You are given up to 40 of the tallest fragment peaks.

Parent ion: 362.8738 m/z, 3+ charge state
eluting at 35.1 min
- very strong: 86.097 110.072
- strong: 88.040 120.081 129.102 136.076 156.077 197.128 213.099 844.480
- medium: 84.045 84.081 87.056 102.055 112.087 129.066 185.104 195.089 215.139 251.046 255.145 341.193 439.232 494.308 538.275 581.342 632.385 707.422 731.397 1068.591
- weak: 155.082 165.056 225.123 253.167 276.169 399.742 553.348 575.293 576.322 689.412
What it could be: {"EIIRSFKGH": "almost certain"}
Precursor error: +1.3 ppm | Cleavages seen: 6 of 8 | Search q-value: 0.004 | Species: Homo sapiens | Order taken from the database: E1-I2, S5-F6
Annotation:
156.08	y1 +H
213.10	y2 +G
341.19	y3 +K
575.29	y5 +SF
731.40	y6 +R
844.48	y7 +I
195.09	y2-18
225.12	b2-18
494.31	b4-18
581.34	b5-18
102.06	a1
215.14	a2
276.17	int FK
84.05	imm(E-18)
84.08	imm(K-17)
86.10	imm(L/I)
110.07	imm(H)
112.09	imm(R-17)
120.08	imm(F)

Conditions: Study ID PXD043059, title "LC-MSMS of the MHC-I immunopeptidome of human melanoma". In terms of species, the sample is from Homo sapiens. Sample conditions: extract: MHC class I immunoprecipitated peptides. Which protease was used? None; the peptides were measured undigested. Mass spectrometer used: orbitrap.